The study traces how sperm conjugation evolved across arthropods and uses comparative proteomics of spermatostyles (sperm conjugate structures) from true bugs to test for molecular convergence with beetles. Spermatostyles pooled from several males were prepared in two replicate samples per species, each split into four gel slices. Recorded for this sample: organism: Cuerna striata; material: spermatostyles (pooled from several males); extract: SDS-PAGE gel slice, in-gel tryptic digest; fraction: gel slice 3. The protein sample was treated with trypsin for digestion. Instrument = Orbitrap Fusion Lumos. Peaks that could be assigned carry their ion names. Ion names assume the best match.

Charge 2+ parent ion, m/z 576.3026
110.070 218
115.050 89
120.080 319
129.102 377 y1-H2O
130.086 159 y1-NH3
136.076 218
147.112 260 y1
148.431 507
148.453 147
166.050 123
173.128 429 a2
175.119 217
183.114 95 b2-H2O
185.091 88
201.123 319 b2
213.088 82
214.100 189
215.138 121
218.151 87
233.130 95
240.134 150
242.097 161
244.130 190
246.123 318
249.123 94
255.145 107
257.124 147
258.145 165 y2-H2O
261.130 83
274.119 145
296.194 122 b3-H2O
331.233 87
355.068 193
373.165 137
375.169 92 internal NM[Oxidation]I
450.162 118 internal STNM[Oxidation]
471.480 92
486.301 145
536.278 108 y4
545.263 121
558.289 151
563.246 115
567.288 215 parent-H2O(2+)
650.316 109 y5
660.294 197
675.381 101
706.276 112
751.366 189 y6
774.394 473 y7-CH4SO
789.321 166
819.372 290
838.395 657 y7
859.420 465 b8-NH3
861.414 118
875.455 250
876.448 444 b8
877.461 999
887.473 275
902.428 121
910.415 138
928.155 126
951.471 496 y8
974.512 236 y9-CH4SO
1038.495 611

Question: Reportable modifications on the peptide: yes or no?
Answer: Yes. What should be reported: oxidation on M7.

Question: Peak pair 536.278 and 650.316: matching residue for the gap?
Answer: The gap comes to 114.038. The residue that fits is asparagine (N), residue mass 114.043.

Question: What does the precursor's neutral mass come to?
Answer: It is 1150.591 Da, since (m/z − 1.00728) × 2 gives that value.

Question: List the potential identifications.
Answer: LSLSTNM[Oxidation]IEK - very high, 99%

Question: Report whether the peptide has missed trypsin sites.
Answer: None were missed.